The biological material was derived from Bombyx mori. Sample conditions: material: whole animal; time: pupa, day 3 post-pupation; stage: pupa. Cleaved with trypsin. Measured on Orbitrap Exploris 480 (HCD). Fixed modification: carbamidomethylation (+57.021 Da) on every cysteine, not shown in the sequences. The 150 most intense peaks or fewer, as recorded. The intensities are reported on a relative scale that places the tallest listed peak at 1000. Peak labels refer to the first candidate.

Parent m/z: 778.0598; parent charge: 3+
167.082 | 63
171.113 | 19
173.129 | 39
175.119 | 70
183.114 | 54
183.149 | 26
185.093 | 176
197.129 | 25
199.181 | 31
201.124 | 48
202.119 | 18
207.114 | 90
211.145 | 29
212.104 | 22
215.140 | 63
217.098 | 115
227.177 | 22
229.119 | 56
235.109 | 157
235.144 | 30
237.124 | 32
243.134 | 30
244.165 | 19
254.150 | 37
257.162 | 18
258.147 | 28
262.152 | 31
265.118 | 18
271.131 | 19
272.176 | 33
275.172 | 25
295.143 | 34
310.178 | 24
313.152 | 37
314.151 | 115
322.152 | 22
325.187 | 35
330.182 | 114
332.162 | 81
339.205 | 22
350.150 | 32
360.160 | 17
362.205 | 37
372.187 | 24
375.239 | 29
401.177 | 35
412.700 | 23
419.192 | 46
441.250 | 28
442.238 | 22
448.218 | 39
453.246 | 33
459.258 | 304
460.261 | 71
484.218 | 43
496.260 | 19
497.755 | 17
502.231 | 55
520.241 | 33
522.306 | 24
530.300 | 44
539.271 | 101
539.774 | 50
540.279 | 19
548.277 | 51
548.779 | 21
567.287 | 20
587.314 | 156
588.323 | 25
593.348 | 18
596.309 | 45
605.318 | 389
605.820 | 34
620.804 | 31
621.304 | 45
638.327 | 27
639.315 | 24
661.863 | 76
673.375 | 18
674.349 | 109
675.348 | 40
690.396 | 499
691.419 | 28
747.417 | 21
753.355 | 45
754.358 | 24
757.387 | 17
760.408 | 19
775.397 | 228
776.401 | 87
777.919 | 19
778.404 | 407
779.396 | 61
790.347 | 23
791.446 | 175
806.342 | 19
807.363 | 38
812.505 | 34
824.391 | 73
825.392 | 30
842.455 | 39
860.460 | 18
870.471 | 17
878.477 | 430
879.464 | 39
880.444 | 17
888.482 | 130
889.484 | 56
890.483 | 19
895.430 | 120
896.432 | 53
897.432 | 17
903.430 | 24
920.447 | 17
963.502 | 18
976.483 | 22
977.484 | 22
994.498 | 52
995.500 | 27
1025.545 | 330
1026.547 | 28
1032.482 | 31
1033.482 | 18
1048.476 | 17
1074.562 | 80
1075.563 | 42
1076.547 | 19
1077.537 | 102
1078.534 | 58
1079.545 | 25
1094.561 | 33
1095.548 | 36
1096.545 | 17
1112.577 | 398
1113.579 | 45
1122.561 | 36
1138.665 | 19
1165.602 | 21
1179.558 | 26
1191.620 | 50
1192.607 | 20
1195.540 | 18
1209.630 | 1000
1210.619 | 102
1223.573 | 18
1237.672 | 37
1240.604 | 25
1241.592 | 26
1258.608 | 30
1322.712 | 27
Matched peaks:
212.10  b2
257.16  y2-H2O
258.15  y2-NH3
275.17  y2
295.14  internal PSQ-H2O
313.15  internal PSQ
325.19  b3
339.21  internal PLQ
362.21  y3
441.25  y4-H2O
453.25  b4
459.26  y4
460.26  y4 isotope
530.30  y5
567.29  b5
587.31  y6
588.32  y6 isotope
621.30  b6-NH3
638.33  b6
639.32  internal PLQNAD
674.35  y7
675.35  y7 isotope
753.36  b7
754.36  b7 isotope
757.39  y8-H2O
775.40  y8
776.40  y8 isotope
807.36  b8-NH3
824.39  b8
825.39  b8 isotope
870.47  y9-H2O
888.48  y9
889.48  y9 isotope
890.48  y9 2nd isotope
895.43  b9
896.43  b9 isotope
897.43  b9 2nd isotope
976.48  b10-H2O
977.48  b10-H2O isotope
994.50  b10
995.50  b10 isotope
1074.56  y10
1075.56  y10 isotope
1077.54  b11-H2O
1078.53  b11-H2O isotope
1079.55  b11-H2O 2nd isotope
1095.55  b11
1096.55  b11 isotope
1240.60  b12-H2O
1241.59  b12-NH3
1258.61  b12
Ranked matches:
1. NPLQNADAAVTYWLTSGAPSQK [99%]
Elemental formula: C103H158N28O34
Precursor error: +3.4 ppm
Intensity explained: 27%
Neutral mass: 2331.158 Da
Order not fixed by the main ion series: N1-P2, Q21-K22